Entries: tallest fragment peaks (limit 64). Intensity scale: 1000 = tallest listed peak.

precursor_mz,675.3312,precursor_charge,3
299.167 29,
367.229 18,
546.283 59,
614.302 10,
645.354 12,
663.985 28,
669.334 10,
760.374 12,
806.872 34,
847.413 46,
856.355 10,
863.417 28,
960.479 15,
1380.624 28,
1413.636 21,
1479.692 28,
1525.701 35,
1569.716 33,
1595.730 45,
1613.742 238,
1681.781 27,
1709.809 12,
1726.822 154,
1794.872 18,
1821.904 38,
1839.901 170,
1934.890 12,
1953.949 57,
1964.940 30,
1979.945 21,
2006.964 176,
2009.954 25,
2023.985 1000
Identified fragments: none
Putative peptide: no reliable match

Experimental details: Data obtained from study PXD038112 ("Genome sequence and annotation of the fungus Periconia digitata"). The sample was taken from Periconia digitata. Experimental condition: strain: Y3 (CNCM I-4278); material: mycelium. Proteins were cut into peptides with trypsin. Which instrument? timsTOF Pro.